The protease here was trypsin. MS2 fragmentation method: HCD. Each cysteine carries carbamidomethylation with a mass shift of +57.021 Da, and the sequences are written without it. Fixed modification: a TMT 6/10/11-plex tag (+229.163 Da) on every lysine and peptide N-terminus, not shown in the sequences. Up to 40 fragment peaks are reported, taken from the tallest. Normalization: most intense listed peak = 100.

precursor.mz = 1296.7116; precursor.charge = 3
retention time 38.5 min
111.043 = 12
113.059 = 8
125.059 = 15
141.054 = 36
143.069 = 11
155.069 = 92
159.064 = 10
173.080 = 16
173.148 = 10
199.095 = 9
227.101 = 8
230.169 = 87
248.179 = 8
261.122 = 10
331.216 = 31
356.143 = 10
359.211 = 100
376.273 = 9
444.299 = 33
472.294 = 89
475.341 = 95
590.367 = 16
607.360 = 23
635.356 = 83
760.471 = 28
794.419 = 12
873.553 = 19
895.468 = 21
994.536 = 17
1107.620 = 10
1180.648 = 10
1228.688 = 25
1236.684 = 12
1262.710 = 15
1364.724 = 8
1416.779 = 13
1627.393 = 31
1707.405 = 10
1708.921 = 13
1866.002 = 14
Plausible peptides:
- EIYPYVIQELRPTLN[Deamidated]ELGISTPEELGLDKV - long shot
- EIYPYVIQELRPTLNELGISTPEELGLDKV with an M+1 precursor - long shot
What each peak is (top candidate): 475.341 (y2) | 590.367 (y3) | 760.471 (y5) | 873.553 (y6) | 1228.688 (y9) | 1416.779 (y11) | 1262.710 (y21++) | 1627.393 (y27++) | 1708.921 (y28++) | 359.211 (b1) | 472.294 (b2) | 635.356 (b3) | 895.468 (b5) | 994.536 (b6) | 1107.620 (b7) | 1364.724 (b9) | 1236.684 (b19++) | 1707.405 (b28++) | 331.216 (a1) | 444.299 (a2) | 607.360 (a3) | 227.101 (int. PE) | 261.122 (int. YP) | 356.143 (int. PEE) | 230.169 (intact tag)